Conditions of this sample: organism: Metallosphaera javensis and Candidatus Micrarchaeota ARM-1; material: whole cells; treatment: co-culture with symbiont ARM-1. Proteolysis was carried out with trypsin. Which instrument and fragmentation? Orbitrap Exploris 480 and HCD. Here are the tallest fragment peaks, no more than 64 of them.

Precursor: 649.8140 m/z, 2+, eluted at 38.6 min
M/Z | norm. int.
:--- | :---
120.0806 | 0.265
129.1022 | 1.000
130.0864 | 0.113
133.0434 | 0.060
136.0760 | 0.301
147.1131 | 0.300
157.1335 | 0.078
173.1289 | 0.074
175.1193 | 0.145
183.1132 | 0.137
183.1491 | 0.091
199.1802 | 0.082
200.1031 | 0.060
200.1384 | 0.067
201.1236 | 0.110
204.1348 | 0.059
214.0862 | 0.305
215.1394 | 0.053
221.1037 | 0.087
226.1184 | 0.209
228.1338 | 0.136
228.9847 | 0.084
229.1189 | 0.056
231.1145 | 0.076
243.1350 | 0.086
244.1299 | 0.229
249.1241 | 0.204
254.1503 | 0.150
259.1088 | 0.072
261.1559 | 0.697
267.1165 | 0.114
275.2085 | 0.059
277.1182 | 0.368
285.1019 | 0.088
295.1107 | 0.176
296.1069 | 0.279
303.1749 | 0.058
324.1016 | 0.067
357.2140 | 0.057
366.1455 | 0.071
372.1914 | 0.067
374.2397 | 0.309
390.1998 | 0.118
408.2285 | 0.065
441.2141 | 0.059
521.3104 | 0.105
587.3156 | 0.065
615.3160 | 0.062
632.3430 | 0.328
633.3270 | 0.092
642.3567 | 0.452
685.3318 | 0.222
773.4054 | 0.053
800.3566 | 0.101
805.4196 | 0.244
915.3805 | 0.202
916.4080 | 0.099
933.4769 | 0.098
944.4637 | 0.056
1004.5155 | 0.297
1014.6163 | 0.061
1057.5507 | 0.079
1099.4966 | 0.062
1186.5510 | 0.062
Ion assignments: imm F = 120.0806, imm Y = 136.0760, y1 = 175.1193, b2-64 = 231.1145, a2 = 267.1165, b2 = 295.1107, y3 = 303.1749, b3 = 366.1455, y6 = 642.3567, y7 = 805.4196, y8 = 933.4769, y9 = 1004.5155
Possible sequences:
1. FM(ox)AQYPIEAGR | very high
PTMs: oxidation on M2; Matched intensity: 23%; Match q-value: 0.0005; Stretches of unproven order: F1-M2, P6-E8, A9-G10